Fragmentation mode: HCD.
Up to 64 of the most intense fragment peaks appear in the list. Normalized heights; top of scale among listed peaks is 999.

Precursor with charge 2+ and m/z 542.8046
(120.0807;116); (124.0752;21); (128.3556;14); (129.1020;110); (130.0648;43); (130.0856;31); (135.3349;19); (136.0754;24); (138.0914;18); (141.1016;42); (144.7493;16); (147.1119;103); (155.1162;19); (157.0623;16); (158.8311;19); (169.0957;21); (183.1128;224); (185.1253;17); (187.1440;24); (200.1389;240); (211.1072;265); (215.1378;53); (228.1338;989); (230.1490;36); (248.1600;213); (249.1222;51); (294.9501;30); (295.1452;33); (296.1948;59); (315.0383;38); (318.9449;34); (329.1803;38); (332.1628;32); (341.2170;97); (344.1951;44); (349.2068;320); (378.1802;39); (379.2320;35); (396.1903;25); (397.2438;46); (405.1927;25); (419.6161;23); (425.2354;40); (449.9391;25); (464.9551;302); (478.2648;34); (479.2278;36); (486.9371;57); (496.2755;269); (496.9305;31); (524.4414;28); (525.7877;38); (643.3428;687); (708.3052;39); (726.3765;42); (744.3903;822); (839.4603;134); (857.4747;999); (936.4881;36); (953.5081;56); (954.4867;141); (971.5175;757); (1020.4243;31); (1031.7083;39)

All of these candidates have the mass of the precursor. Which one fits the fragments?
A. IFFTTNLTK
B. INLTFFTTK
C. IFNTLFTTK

The answer is B.

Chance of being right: 0.99
Interpreted peaks:
ion	m/z
y7	857.4747
b2	228.1338
y6	744.3903
y8	971.5175
y5	643.3428
y3	349.2068
y4	496.2755
b2-NH3	211.1072
a2	200.1389
y2	248.1600
y8-NH3	954.4867
y7-H2O	839.4603
imm F	120.0807
y1-H2O	129.1020
y1	147.1119
b3	341.2170
y8-H2O	953.5081
int(LT)	215.1378
int(TF)	249.1222
y6-H2O	726.3765
b4-NH3	425.2354
int(TFF-H2O)	378.1802
int(NLT)	329.1803
y2-H2O	230.1490
y4-H2O	478.2648
int(FF)	295.1452
y1-NH3	130.0856
int(TFF)	396.1903
int(LT-CO)	187.1440